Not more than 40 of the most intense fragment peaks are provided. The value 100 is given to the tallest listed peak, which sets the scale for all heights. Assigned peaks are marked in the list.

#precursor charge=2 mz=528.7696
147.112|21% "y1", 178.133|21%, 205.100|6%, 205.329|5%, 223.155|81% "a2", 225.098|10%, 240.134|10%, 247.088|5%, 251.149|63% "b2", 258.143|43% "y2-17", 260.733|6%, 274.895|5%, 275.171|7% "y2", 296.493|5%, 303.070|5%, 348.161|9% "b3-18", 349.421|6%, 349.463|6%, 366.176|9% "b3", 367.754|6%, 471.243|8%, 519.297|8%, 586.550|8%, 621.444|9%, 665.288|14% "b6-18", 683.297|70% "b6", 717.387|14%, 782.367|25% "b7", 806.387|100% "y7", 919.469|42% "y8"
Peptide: HIDSTEVQK, probability 99%
Molecular formula: C44H73N13O17; Share of listed intensity explained: 77%; Bond coverage: 6 of 8; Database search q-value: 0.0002; Observed mass: 1055.525 Da; Stretches of unproven order: S4-E6

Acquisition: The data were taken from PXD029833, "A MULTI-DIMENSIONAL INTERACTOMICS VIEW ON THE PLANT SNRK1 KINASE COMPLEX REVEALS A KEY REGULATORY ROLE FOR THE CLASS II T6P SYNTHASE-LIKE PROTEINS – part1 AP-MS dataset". The sample was obtained from Arabidopsis thaliana. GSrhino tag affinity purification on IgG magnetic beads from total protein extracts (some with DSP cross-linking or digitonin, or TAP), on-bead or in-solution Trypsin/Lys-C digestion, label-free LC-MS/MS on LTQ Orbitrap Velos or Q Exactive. Cleaved with trypsin.